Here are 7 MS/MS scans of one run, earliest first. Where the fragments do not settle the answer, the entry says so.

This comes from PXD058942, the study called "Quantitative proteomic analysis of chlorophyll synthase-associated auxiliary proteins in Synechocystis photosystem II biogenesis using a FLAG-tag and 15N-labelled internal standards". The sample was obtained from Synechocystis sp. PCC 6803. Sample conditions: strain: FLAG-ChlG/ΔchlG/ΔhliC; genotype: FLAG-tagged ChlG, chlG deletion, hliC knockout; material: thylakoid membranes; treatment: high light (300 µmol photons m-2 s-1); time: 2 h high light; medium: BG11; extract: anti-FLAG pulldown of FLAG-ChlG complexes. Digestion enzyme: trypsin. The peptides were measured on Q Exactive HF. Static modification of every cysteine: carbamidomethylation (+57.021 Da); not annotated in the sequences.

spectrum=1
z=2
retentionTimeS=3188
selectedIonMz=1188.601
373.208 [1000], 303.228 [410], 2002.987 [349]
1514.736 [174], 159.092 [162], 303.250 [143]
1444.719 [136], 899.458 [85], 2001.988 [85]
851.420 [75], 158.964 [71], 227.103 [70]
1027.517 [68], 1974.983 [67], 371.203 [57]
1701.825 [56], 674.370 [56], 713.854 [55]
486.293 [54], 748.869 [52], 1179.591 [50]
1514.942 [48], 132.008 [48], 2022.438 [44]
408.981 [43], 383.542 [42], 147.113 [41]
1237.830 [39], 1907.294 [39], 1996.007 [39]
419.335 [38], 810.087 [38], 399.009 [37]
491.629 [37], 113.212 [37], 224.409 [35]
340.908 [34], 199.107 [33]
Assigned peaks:
| m/z | ion |
|---|---|
| 147.11 | y1 |
| 373.21 | y3 |
| 486.29 | y4 |
| 674.37 | y6 |
| 371.20 | b3 |
| 899.46 | b8 |
| 1027.52 | b10 |
| 1514.74 | b15 |
| 2001.99 | b19 |
| 748.87 | b15-H2O(2+) |
| 199.11 | int PE-CO |
| 227.10 | int PE |
| 159.09 | Imm-W |
| 2002.99 | b19 M+1 |
Call: RVDSQLAEGASLSEAWSTIPEK via the M+2 peak
P(correct): 0.90
Modifications: none
Theoretical neutral mass: 2373.1812 Da
Cleavages seen: 8 of 21

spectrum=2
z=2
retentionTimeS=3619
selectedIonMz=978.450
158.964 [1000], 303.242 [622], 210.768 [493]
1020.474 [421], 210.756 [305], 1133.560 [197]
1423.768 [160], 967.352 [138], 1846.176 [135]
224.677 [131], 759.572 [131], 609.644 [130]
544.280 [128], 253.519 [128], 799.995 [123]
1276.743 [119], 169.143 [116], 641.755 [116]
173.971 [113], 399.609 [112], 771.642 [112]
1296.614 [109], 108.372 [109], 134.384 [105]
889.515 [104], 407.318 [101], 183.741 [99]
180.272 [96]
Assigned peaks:
| m/z | ion |
|---|---|
| 1020.47 | y9 |
| 1133.56 | y10 |
| 1296.61 | y11 |
Call: DDAPM[Oxidation]LYIGEEVGICTR via the M+1 peak
P(correct): 0.60

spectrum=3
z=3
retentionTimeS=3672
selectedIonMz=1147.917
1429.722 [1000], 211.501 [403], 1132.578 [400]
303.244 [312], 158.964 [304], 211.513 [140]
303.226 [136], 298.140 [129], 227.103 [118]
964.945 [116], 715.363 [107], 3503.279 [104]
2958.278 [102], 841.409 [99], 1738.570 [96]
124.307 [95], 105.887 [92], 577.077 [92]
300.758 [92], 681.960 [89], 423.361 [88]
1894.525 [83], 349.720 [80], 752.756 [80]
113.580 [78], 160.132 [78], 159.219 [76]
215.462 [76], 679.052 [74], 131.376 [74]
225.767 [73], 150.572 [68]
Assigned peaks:
| m/z | ion |
|---|---|
| 1132.58 | y11 |
| 1429.72 | y14 |
| 715.36 | y14(2+) |
| 298.14 | int PEA |
Call: KTPETDLLETNVAAADDLIPEAPANTTLDTTAK via the M+2 peak
P(correct): 0.60

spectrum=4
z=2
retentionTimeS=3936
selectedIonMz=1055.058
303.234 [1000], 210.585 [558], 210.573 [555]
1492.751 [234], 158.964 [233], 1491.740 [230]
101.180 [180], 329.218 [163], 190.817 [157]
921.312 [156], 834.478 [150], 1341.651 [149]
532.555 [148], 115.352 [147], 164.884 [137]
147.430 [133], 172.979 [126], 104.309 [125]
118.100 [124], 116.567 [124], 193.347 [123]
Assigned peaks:
| m/z | ion |
|---|---|
| 834.48 | y7 |
| 1491.74 | y13 |
| 1492.75 | y13 M+1 |
Call: VTGVFISQQEANGFLQELK via the M+1 peak
P(correct): 0.60

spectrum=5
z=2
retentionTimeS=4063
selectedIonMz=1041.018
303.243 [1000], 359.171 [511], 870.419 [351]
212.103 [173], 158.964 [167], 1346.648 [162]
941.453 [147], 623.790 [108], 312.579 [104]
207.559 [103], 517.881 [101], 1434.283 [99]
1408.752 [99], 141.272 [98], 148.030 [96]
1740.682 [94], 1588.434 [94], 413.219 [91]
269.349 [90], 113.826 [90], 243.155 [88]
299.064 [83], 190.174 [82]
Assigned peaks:
| m/z | ion |
|---|---|
| 870.42 | y8 |
| 941.45 | y9 |
| 1346.65 | y12 |
Call: YLPNFVYLEAPIGEDPDK via the M+1 peak
P(correct): 0.60

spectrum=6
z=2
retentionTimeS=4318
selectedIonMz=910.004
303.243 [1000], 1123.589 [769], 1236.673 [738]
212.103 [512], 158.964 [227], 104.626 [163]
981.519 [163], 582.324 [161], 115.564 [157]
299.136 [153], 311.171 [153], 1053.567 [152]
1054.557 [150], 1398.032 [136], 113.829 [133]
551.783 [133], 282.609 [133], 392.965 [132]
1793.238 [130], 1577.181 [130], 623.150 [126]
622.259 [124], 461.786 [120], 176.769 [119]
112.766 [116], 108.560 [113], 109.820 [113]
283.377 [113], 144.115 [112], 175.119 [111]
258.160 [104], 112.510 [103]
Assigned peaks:
| m/z | ion |
|---|---|
| 175.12 | y1 |
| 981.52 | y8 |
| 1123.59 | y10 |
| 1236.67 | y11 |
| 582.32 | b6 |
| 299.14 | int SPN |
| 311.17 | int PNV |
Call: ALSPNVIAALQIMYTGR via the M+1 peak
P(correct): 0.85
Modifications: none
Theoretical neutral mass: 1816.9869 Da
Cleavages seen: 4 of 16

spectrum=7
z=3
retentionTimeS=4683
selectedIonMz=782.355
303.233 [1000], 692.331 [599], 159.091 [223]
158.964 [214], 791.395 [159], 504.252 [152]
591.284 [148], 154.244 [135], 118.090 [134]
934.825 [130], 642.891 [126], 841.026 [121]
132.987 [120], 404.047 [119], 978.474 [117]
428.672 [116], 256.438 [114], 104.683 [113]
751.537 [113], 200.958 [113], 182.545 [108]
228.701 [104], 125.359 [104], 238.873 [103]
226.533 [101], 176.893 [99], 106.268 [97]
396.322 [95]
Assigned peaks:
| m/z | ion |
|---|---|
| 504.25 | y4 |
| 591.28 | y5 |
| 692.33 | y6 |
| 791.40 | y7 |
| 159.09 | Imm-W |
Call: ESASLWEQFCQWVTSTNNR via the M+2 peak
P(correct): 0.60